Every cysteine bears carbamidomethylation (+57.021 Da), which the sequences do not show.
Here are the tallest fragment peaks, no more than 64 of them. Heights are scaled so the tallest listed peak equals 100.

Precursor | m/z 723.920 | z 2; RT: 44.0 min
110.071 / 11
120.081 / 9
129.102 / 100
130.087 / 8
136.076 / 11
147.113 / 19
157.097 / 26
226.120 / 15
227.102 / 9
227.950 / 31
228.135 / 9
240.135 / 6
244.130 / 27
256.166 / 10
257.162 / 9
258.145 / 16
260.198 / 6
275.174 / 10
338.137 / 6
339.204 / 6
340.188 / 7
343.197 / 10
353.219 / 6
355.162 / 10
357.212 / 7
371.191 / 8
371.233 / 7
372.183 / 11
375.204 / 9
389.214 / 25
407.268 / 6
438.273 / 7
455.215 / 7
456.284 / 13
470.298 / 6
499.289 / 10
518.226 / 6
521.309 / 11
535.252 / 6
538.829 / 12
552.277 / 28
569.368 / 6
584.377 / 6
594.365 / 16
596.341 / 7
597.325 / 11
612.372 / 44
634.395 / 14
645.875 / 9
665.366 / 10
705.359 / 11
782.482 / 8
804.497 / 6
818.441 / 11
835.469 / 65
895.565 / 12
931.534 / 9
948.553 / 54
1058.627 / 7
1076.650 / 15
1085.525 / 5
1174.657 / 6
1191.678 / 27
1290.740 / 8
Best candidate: GVVDKLIGLYNQK
Chance of being right: 99%
Elemental formula: C66H111N17O19; Intensity explained: 76%; Residues the ladder does not order: G1-V2, I7-G8
Annotation: 129.10 a2, 835.47 y7, 948.55 y8, 612.37 b6, 552.28 y4, 1191.68 y10, 244.13 int(DK), 157.10 b2, 389.21 y3, 147.11 y1, 258.15 y2-NH3, 594.37 b6-H2O, 1076.65 y9, 456.28 int(VDKL), 895.57 b9, 538.83 y9++, 136.08 Imm-Y, 818.44 y7-NH3, 705.36 y6-NH3, 521.31 b10-NH3++, 499.29 b5, 343.20 a4, 256.17 b3, 275.17 y2, 665.37 y5, 257.16 y2-H2O, 645.88 y11++, 931.53 y8-NH3, 1290.74 y11, 371.19 b4, 130.09 y1-NH3, 782.48 b8, 1058.63 b10, 596.34 y10++, 357.21 int(DKL), 535.25 y4-NH3, 584.38 a6, 470.30 int(DKLI), 1174.66 y10-NH3

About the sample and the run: The study's record names Mus musculus and Heterocephalus glaber. Sample details: extract: in-gel tryptic digest. Cleaved with trypsin. Spectra were recorded on Orbitrap Exploris 480 using HCD fragmentation.